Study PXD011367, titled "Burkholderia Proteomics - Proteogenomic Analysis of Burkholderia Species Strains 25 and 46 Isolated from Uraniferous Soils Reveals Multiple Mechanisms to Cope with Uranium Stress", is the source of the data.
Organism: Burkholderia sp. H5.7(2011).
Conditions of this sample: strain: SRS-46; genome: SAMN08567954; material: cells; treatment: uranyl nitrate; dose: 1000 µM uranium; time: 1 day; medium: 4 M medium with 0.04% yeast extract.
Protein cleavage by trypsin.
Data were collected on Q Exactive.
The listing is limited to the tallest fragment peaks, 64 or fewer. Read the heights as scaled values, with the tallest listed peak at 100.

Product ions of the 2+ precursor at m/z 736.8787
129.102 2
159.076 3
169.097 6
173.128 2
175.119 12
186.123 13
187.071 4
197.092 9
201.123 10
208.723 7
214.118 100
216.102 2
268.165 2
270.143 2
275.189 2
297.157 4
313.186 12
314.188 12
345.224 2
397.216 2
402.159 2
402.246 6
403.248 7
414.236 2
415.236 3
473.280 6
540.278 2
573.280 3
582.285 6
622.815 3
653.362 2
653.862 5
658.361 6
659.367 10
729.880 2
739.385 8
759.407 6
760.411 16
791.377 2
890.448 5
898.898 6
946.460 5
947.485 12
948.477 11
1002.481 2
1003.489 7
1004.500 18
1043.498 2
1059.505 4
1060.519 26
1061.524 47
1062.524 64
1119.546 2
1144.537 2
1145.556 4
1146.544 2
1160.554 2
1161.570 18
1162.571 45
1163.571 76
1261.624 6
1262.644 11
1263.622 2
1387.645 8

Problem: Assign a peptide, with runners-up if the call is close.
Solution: VNVTGGGETGQAGAVR (confidence 99%)

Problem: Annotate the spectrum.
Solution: b2 = 214.118, a2 = 186.123, y1 = 175.119, b3 = 313.186, b2-NH3 = 197.092, y8 = 759.407, y5 = 473.280, y4 = 402.246, y7 = 658.361, y12 = 1059.505, y11 = 1002.481, y13 = 1160.554, b4 = 414.236, y3 = 345.224

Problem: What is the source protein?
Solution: Small ribosomal subunit protein uS9 (rpsI, A0A124ZDS9, Burkholderia ubonensis), residues 65 to 80.

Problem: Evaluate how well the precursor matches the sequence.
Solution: Error +3.3 ppm vs. calculated m/z 736.8762.